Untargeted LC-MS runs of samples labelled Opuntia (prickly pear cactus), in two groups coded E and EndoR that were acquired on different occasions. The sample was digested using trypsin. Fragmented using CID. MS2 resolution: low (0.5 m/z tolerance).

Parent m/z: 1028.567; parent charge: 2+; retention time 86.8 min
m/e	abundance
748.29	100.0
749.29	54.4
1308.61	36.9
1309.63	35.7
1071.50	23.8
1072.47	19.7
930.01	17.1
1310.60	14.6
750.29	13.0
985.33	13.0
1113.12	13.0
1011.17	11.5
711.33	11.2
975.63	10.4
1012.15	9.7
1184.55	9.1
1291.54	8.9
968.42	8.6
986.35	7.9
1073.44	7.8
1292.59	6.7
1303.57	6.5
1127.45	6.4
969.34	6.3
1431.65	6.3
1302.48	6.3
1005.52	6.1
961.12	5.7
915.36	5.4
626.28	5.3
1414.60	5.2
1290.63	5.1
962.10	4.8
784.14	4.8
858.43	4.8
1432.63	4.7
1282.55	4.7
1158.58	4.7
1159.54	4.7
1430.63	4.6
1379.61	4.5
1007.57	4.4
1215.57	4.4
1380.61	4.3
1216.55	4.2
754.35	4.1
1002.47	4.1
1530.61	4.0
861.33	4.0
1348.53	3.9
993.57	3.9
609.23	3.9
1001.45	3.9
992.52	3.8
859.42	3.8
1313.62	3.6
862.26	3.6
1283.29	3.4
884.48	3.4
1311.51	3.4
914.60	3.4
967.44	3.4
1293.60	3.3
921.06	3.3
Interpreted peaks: 609.23 = b(5)-17; 626.28 = b(5); 748.29 = y(6); 749.29 = y(6)+i; 754.35 = b(6); 861.33 = y(7); 967.44 = b(9)-18; 968.42 = b(9)-17; 969.34 = b(9)-17+i; 985.33 = b(9); 986.35 = b(9)+i; 1071.50 = y(9); 1072.47 = y(9)+i; 1158.58 = y(10); 1215.57 = y(11); 1216.55 = y(11)+i; 1290.63 = b(12)-18; 1291.54 = b(12)-17; 1292.59 = b(12)-17+i; 1302.48 = y(12); 1308.61 = b(12); 1309.63 = b(12)+i; 1430.63 = y(13)
Ranked matches:
  NLLWVQSGSPLIPLSEFR	99%
Modifications: none; Calculated monoisotopic mass: 2055.1153 Da; Bond coverage: 7 of 17; Neutral mass: 2055.119 Da; Stretches of unproven order: N1-V5, P10-L11, P13-R18